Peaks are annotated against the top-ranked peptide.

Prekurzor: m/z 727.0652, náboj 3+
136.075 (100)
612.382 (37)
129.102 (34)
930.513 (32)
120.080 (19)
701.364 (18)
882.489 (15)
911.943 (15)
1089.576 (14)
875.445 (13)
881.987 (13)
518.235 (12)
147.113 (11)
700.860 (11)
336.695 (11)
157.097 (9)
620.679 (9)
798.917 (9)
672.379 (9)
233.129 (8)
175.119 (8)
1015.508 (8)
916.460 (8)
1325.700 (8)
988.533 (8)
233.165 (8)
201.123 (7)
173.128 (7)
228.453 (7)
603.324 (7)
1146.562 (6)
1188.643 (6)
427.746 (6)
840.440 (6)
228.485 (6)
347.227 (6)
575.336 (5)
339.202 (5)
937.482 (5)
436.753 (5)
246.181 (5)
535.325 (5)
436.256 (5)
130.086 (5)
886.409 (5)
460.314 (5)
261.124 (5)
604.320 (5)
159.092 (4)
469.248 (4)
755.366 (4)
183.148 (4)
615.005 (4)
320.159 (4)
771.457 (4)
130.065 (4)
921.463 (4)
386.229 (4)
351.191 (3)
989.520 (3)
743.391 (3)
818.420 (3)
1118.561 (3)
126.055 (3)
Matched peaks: 136.075 -> Y immonium; 129.102 -> a2; 930.513 -> y17²⁺; 882.489 -> y16²⁺ 13C; 1089.576 -> y10; 875.445 -> y8; 881.987 -> y16²⁺; 147.113 -> y1; 157.097 -> b2; 620.679 -> y17³⁺; 672.379 -> b13-H2O²⁺; 233.129 -> internal YP-CO; 1325.700 -> y12; 988.533 -> y9; 201.123 -> internal VT; 173.128 -> internal VT-CO; 1188.643 -> y11; 347.227 -> y3; 575.336 -> y5; 339.202 -> internal PIQ; 246.181 -> y2; 535.325 -> internal PPIQV; 436.256 -> internal PPIQ; 130.086 -> y1-NH3; 460.314 -> y4; 261.124 -> internal YP; 320.159 -> b3; 818.420 -> y7
Candidate: GVYPPIQVHVTLGNEDLTVK
Reliability: very high
Mods: none | Formula: C99H159N25O30 | Theoretical neutral mass: 2178.1685 Da | Explained intensity: 57% | Cleavages seen: 14 of 19 | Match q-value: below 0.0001 | Source protein: [Pyruvate dehydrogenase (acetyl-transferring)] kinase isozyme 1, mitochondrial (PDK1, Q15118) | Protein positions: 296-315

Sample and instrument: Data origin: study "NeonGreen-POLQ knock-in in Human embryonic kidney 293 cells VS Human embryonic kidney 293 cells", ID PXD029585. The sample material stems from Homo sapiens. Experimental condition: strain: HEK-293T; material: nuclear extract; extract: mNeonGreen-Trap immunoprecipitation. Proteolytic enzyme: trypsin. Measured on Orbitrap Exploris 480 (HCD).